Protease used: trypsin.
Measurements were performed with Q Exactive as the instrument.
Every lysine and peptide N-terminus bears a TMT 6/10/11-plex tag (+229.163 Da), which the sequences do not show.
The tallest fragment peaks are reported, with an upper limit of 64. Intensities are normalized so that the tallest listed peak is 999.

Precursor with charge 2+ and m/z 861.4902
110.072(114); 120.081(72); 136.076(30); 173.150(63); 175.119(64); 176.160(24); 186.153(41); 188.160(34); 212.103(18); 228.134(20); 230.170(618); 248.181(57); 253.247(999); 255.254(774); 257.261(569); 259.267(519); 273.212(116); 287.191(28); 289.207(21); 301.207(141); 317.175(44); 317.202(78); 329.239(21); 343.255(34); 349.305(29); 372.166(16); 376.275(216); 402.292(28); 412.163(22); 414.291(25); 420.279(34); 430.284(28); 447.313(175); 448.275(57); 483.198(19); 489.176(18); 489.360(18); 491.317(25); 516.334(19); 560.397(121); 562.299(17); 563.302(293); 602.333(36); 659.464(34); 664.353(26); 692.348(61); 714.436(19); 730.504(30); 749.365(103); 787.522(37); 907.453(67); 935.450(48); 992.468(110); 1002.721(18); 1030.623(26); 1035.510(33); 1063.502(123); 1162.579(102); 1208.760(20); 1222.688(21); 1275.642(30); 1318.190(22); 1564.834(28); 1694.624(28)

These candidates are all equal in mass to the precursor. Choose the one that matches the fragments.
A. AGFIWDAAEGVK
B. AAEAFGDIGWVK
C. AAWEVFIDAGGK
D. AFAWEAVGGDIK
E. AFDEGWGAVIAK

E, i.e. AFDEGWGAVIAK. Matched b and y ions: 2 for A, 2 for B, 2 for C, 5 for D and 16 for E.

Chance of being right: 0.99
Explained peaks: 376.28 -> y1; 447.31 -> y2; 560.40 -> y3; 659.46 -> y4; 730.50 -> y5; 787.52 -> y6; 1030.62 -> y8; 301.21 -> b1; 448.28 -> b2; 563.30 -> b3; 692.35 -> b4; 749.37 -> b5; 935.45 -> b6; 992.47 -> b7; 1063.50 -> b8; 1162.58 -> b9; 430.28 -> y2-NH3; 273.21 -> a1; 420.28 -> a2; 664.35 -> a4; 907.45 -> a6; 1035.51 -> a8; 228.13 -> int(GAV); 372.17 -> int(GWGA); 120.08 -> imm. F; 230.17 -> whole tag